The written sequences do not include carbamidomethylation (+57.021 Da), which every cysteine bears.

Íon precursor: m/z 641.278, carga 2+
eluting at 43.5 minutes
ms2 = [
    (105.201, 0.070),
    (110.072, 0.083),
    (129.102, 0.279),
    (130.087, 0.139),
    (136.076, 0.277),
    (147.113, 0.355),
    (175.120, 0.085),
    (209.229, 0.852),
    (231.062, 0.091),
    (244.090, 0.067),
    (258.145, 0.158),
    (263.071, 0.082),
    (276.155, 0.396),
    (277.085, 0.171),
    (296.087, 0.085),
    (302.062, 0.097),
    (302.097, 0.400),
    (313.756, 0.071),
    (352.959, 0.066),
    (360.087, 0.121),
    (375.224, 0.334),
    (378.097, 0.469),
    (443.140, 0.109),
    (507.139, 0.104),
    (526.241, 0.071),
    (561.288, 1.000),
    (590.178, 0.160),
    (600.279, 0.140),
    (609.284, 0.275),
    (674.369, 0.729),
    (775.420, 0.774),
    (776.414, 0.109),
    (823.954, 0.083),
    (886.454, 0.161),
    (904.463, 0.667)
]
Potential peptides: {"DDM[Oxidation]ETLGEVEK": 0.99}
Formula: C51H84N12O24S
Calculated monoisotopic mass: 1280.5442 Da
Bonds covered: 8 of 10
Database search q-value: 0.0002
Precursor neutral mass: 1280.541 Da
Order not fixed by the main ion series: G7-E8
Annotated peaks:
| m/z | ion |
|---|---|
| 147.113 | y1 |
| 276.155 | y2 |
| 375.224 | y3 |
| 561.288 | y5 |
| 674.369 | y6 |
| 775.420 | y7 |
| 904.463 | y8 |
| 231.062 | b2 |
| 378.097 | b3 |
| 507.139 | b4 |
| 129.102 | y1-H2O |
| 130.087 | y1-NH3 |
| 258.145 | y2-H2O |
| 886.454 | y8-H2O |
| 360.087 | b3-H2O |
| 443.140 | b4-CH4SO |
| 590.178 | b5-H2O |
| 609.284 | p-CH4SO++ |
| 263.071 | internal DM[Oxidation] |
| 277.085 | internal M[Oxidation]E |

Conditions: Organism(s): Arabidopsis thaliana. Sample conditions: strain: Columbia-0; genotype: wild type. For digestion, trypsin was used. Tandem mass spectra were obtained on Q Exactive HF by means of HCD fragmentation.